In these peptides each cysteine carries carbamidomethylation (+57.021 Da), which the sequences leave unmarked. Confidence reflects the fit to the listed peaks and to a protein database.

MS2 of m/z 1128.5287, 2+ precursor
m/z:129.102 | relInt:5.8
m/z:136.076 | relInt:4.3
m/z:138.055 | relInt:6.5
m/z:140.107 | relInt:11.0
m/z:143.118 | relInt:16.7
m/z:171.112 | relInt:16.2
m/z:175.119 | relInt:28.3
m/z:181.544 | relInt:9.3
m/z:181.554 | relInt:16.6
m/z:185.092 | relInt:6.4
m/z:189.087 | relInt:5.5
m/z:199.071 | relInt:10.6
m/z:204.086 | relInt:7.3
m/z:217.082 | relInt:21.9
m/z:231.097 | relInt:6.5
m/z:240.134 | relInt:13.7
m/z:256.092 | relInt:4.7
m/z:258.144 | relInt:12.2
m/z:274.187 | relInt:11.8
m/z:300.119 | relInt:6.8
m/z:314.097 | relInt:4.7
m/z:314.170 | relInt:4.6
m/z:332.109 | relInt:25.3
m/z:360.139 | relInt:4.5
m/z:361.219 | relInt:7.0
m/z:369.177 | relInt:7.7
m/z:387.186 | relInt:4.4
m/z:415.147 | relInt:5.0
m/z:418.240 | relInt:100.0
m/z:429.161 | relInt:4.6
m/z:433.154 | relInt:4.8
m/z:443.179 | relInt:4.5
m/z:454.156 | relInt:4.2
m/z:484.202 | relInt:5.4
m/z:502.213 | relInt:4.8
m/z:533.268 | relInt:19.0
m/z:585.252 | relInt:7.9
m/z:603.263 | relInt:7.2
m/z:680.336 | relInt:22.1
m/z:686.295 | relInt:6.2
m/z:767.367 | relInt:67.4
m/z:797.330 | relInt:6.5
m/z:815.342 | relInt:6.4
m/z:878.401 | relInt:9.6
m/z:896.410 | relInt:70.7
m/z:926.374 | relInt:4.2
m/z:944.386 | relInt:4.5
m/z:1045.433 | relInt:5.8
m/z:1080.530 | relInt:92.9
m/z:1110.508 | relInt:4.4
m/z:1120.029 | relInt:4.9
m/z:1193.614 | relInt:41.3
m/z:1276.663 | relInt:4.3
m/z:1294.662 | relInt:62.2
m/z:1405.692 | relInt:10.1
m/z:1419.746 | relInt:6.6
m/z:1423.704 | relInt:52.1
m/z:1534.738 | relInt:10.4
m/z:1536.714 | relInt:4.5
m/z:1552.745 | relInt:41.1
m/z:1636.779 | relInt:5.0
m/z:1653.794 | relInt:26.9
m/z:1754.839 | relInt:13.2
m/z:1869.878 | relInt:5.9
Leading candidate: GLSEDTTEETLK[+56.0262]ESFDGSVR
Probability correct: 90%
PTMs: propionylation on K12
Molecular formula: C94H150N24O40
Monoisotopic mass: 2255.0441 Da
Explained intensity: 88%
Bond coverage: 18 of 19
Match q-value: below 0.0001
Neutral mass: 2255.043 Da
Order not shown by the fragments: G1-L2
Peaks accounted for:
- a2, 143.118
- b2, 171.112
- y1, 175.119
- SE-CO internal, 189.087
- SE-H2O internal, 199.071
- SE internal, 217.082
- TE internal, 231.097
- b3-H2O, 240.134
- b3, 258.144
- y2, 274.187
- SED-H2O internal, 314.097
- K[+56.0262]E internal, 314.170
- SED internal, 332.109
- TEE internal, 360.139
- y3, 361.219
- b4-H2O, 369.177
- b4, 387.186
- y4, 418.240
- SEDT internal, 433.154
- b5-H2O, 484.202
- b5, 502.213
- y5, 533.268
- b6-H2O, 585.252
- b6, 603.263
- y6, 680.336
- b7-H2O, 686.295
- y7, 767.367
- b8-H2O, 815.342
- y8-H2O, 878.401
- y8, 896.410
- b9-H2O, 944.386
- b10-H2O, 1045.433
- y9, 1080.530
- y10, 1193.614
- y11-H2O, 1276.663
- y11, 1294.662
- y12-H2O, 1405.692
- y12, 1423.704
- y13-H2O, 1534.738
- y13, 1552.745
- y14-NH3, 1636.779
- y14, 1653.794
- y15, 1754.839
- y16, 1869.878

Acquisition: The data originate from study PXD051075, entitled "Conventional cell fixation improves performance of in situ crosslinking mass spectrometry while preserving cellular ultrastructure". Species listed for the study: Escherichia coli and Homo sapiens. Enzymatic digestion was performed using trypsin. Note that the data were acquired on Orbitrap Eclipse with HCD fragmentation.